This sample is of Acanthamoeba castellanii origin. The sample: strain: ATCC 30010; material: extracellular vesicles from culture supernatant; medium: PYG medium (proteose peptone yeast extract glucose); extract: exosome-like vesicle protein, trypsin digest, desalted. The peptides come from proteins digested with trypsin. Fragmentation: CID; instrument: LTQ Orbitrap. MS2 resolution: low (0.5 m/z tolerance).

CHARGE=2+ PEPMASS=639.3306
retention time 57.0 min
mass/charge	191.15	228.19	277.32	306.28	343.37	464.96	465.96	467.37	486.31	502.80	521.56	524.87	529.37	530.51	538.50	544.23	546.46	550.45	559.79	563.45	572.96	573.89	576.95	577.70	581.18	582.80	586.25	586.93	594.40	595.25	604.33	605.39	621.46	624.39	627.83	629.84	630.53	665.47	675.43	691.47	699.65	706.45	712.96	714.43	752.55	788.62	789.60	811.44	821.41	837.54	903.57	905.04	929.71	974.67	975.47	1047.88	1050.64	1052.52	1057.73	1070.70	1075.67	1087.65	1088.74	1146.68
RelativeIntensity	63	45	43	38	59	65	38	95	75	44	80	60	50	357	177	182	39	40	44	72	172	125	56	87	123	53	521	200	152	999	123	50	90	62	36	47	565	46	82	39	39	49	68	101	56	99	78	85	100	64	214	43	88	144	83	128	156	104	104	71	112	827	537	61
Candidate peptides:
1. LNFDLAHYITA: 99%
Modified residues: none
Monoisotopic mass: 1276.6452 Da
Mass error: +1.1 ppm
Explained intensity: 50%
Taxon: Acanthamoeba castellanii
Neutral mass: 1276.647 Da
Cleavage: one end was not made by the enzyme
Assigned peaks: y2 at 191.15, b2 at 228.19, y4 at 467.37, y10²⁺ at 582.80, b10²⁺ at 595.25, y5 at 604.33, y5 13C at 605.39, precursor-H2O²⁺ at 630.53, y6 at 675.43, y7 at 788.62, b7 at 811.44, y8 at 903.57, b8 at 974.67, b8 13C at 975.47, y9 at 1050.64, b9-NH3 at 1070.70, b9 at 1087.65, b9 13C at 1088.74, y10-H2O at 1146.68